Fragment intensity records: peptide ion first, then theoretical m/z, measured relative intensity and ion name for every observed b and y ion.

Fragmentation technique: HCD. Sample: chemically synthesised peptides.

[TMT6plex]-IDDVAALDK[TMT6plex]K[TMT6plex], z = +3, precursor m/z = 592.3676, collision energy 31
343.254 10 b1
367.270 100 y2^2
376.276 7 y1
424.784 2 y3^2
458.281 20 b2
481.326 8 y4^2
516.845 6 y5^2
552.363 11 y6^2
573.308 44 b3
601.897 70 y7^2
659.411 30 y8^2
672.377 9 b4
700.414 11 b9^2
716.924 30 y9^2
743.414 7 b5
814.451 8 b6
848.561 3 y3
927.535 3 b7
1042.562 38 b8

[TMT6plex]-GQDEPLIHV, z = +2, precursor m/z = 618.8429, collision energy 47
255.145 51 y2
287.192 10 b1
368.229 1 y3
415.250 17 b2
530.277 100 b3
659.320 67 b4
756.373 22 b5
869.457 12 b6

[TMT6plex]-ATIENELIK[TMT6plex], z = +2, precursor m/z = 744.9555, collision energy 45
301.207 84 b1
376.276 100 y1
402.255 95 b2
489.360 31 y2
515.339 30 b3
602.444 13 y3
644.382 32 b4
758.425 26 b5
845.529 2 y5
887.467 25 b6
974.572 3 y6
1000.551 6 b7
1113.635 2 b8

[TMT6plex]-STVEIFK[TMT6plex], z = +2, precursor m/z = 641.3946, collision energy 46
317.202 48 b1
376.276 40 y1
418.250 70 b2
517.318 41 b3
523.344 39 y2
636.428 15 y3
646.361 100 b4
759.445 13 b5
765.471 10 y4
864.539 3 y5
906.513 3 b6
965.587 2 y6

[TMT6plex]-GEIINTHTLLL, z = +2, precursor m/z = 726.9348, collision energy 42
132.102 1 y1
245.186 7 y2
287.192 6 b1
416.234 60 b2
497.780 24 b7^2
529.318 100 b3
548.303 31 b8^2
604.845 2 b9^2
642.402 70 b4
756.445 86 b5
857.493 70 b6
994.552 1 b7

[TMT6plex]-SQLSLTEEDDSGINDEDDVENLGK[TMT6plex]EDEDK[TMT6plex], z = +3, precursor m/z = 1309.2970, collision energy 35
317.202 22 b1
376.276 100 y1
445.261 41 b2
491.303 22 y2
558.345 41 b3
611.340 8 y6^2
620.345 46 y3
639.851 22 y7^2
645.377 49 b4
696.393 19 y8^2
735.372 22 y4
753.414 30 y9^2
758.461 35 b5
817.935 19 y10^2
859.509 35 b6
864.415 24 y5
867.470 62 y11^2
924.983 46 y12^2
982.497 16 y13^2
988.551 27 b7
1047.018 35 y14^2
1104.531 8 y15^2
1117.594 19 b8
1161.553 14 y16^2
1221.673 8 y6
1232.621 35 b9
1246.606 11 y18^2
1278.694 32 y7
1290.122 30 y19^2
1347.648 65 b10
1391.778 8 y8
1434.680 5 b11
1491.701 8 b12
1505.821 5 y9
1604.785 11 b13
1634.864 8 y10
1653.773 5 b26^2
1775.808 8 b28^2
1833.855 8 b15

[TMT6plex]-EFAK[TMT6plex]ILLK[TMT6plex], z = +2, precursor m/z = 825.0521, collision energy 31
359.213 41 b1
376.276 100 y1
467.792 5 b4^2
489.360 50 y2
506.281 24 b2
524.334 15 b5^2
536.897 13 y5^2
572.415 15 y6^2
577.318 20 b3
580.876 24 b6^2
602.444 58 y3
637.418 43 b7^2
645.949 95 y7^2
715.528 45 y4
934.576 57 b4
1047.660 58 b5
1072.786 24 y5
1143.823 20 y6
1160.744 62 b6
1273.828 68 b7
1290.891 35 y7

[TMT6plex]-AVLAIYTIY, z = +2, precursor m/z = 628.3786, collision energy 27
182.081 4 y1
295.165 13 y2
396.213 2 y3
400.276 2 b2
513.360 5 b3
559.276 1 y4
584.397 40 b4
697.481 100 b5
860.544 32 b6
961.592 50 b7

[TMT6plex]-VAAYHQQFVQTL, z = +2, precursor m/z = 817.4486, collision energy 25
132.102 3 y1
233.150 3 y2
329.239 4 b1
361.208 9 y3
400.276 2 b2
450.250 14 b6^2
460.277 2 y4
471.313 4 b3
514.280 55 b7^2
587.814 100 b8^2
607.345 2 y5
634.376 10 b4
637.348 100 b9^2
701.377 92 b10^2
735.404 2 y6
751.901 32 b11^2
771.435 16 b5
863.462 2 y7
899.494 11 b6
1000.521 2 y8
1027.552 9 b7
1174.621 7 b8
1273.689 10 b9

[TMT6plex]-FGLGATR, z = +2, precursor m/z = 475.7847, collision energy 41
175.119 100 y1
276.167 4 y2
347.204 3 y3
377.239 17 b1
404.225 13 y4
434.260 34 b2
547.344 22 b3
574.331 23 y6
604.366 76 b4
675.403 30 b5

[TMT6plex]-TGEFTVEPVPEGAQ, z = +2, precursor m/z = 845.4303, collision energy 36
147.076 52 y1
218.114 10 y2
275.135 13 y3
331.218 15 b1
388.239 3 b2
404.178 6 y4
501.230 100 y5
517.282 28 b3
664.350 28 b4
697.352 2 y7
765.398 56 b5
864.466 44 b6
993.509 85 b7
1090.562 36 b8
1189.630 25 b9

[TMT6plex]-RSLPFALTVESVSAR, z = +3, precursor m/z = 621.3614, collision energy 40
175.119 61 y1
193.639 9 b1^2
237.155 21 b2^2
246.156 8 y2
293.697 16 b3^2
333.188 19 y3
342.224 54 b4^2
386.271 9 b1
415.758 86 b5^2
432.257 13 y4
451.276 100 b6^2
473.303 8 b2
507.819 40 b7^2
519.289 76 y5
558.342 27 b8^2
586.387 15 b3
607.877 6 b9^2
648.331 99 y6
672.398 13 b10^2
683.440 4 b4
715.914 6 b11^2
747.400 73 y7
830.509 33 b5
844.483 3 b14^2
848.447 88 y8
901.546 58 b6
961.531 30 y9
1014.630 12 b7
1032.568 19 y10
1115.677 7 b8
1179.637 6 y11
1276.690 7 y12
1389.774 1 y13

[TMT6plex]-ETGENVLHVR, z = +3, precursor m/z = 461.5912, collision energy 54
175.119 100 y1
206.127 23 y3^2
262.669 1 y4^2
274.187 46 y2
359.213 83 b1
411.246 36 y3
460.260 48 b2
517.282 53 b3
524.330 18 y4
623.399 2 y5
646.325 34 b4
760.367 11 b5

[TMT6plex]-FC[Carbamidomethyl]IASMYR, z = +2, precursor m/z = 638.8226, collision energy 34
175.119 100 y1
338.182 7 y2
377.239 36 b1
537.269 33 b2
556.255 10 y4
627.292 21 y5
650.353 28 b3
721.390 38 b4
740.376 20 y6
808.422 66 b5
900.407 41 y7
939.463 44 b6
1102.526 23 b7